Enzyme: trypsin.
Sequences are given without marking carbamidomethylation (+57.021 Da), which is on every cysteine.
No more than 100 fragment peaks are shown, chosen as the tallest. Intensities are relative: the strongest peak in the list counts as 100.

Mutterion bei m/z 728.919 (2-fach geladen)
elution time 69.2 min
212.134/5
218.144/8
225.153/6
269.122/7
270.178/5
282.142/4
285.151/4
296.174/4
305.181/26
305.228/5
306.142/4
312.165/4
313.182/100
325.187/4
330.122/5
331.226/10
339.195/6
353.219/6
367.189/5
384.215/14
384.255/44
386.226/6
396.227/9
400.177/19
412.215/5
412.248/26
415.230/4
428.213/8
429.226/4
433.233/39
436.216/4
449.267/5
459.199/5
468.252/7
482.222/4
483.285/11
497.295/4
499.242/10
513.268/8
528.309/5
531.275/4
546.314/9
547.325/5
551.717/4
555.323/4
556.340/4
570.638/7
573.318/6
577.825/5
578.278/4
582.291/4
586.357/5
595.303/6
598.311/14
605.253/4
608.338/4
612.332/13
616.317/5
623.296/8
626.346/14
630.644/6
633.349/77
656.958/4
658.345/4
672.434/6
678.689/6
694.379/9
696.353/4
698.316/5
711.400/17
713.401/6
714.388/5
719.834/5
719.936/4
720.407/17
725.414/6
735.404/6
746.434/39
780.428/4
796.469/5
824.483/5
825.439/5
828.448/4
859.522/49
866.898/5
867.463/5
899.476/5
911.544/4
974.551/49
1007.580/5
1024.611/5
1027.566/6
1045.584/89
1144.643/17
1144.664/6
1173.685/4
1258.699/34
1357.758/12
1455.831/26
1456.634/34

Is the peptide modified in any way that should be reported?
No modification to report.

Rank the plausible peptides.
VVNVADLLSLQSAK
Conf.: 0.99
Other candidates: none

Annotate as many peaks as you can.
m/z 218.144: y2
m/z 305.181: y3
m/z 313.182: b3
m/z 384.255: a4
m/z 400.177: int. NVAD
m/z 412.248: b4
m/z 415.230: y4-H2O
m/z 433.233: y4
m/z 483.285: b5
m/z 528.309: y5-H2O
m/z 546.314: y5
m/z 598.311: b6
m/z 616.317: y6-NH3
m/z 633.349: y6
m/z 694.379: b7-NH3
m/z 711.400: b7
m/z 720.407: prec-NH3²⁺
m/z 746.434: y7
m/z 824.483: b8
m/z 859.522: y8
m/z 974.551: y9
m/z 1007.580: b10-NH3
m/z 1024.611: b10
m/z 1027.566: y10-H2O
m/z 1045.584: y10
m/z 1144.664: y11
m/z 1258.699: y12
m/z 1357.758: y13